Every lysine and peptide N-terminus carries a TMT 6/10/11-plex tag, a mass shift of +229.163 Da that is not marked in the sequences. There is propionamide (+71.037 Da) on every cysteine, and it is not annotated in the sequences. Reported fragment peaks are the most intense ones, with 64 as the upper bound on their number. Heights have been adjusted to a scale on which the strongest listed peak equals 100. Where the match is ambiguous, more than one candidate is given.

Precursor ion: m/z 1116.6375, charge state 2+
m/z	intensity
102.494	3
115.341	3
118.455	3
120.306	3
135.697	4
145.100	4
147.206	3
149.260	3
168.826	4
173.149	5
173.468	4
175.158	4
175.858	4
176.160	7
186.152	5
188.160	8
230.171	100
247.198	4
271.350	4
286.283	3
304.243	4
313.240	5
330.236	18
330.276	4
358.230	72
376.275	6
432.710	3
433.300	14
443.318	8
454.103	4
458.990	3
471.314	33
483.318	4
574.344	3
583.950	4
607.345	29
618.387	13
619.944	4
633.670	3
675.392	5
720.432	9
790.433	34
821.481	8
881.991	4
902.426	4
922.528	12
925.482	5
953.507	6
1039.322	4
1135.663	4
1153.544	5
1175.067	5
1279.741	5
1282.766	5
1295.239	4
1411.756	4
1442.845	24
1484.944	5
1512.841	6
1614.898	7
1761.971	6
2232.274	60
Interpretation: QIFGDYKTTICGK, probability 0.99
Mods: only the fixed ones; Precursor mass error: +0.5 ppm; Explained intensity: 72%; Organism: Mus musculus; Observed mass: 2231.260 Da
Peak annotations:
102.494	3	unknown
115.341	3	unknown
118.455	3	unknown
120.306	3	unknown
135.697	4	unknown
145.100	4	unknown
147.206	3	unknown
149.260	3	unknown
168.826	4	unknown
173.149	5	unknown
173.468	4	unknown
175.158	4	unknown
175.858	4	unknown
176.160	7	unknown
186.152	5	unknown
188.160	8	unknown
230.171	100	tag ion
247.198	4	unknown
271.350	4	unknown
286.283	3	unknown
304.243	4	unknown
313.240	5	unknown
330.236	18	a1
330.276	4	unknown
358.230	72	b1
376.275	6	y1
432.710	3	unknown
433.300	14	y2
443.318	8	a2
454.103	4	unknown
458.990	3	unknown
471.314	33	b2
483.318	4	unknown
574.344	3	unknown
583.950	4	unknown
607.345	29	y3
618.387	13	b3
619.944	4	unknown
633.670	3	unknown
675.392	5	unknown
720.432	9	y4
790.433	34	b5
821.481	8	y5
881.991	4	unknown
902.426	4	unknown
922.528	12	y6
925.482	5	unknown
953.507	6	b6
1039.322	4	unknown
1135.663	4	unknown
1153.544	5	unknown
1175.067	5	unknown
1279.741	5	unknown
1282.766	5	unknown
1295.239	4	unknown
1411.756	4	unknown
1442.845	24	y8
1484.944	5	unknown
1512.841	6	b9
1614.898	7	y10
1761.971	6	y11
2232.274	60	precursor

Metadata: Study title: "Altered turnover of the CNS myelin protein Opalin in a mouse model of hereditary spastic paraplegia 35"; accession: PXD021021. The material is from Mus musculus. Conditions of this sample: material: brain myelin; mixed conditions: wild type and FA2H knockout at 6, 13 and 17 months. The digesting enzyme was trypsin. The experiment used LTQ Orbitrap Velos as its mass spectrometer. These are deconvoluted peaks, so an ion of higher charge, the precursor included, can appear at its 1+ m/z.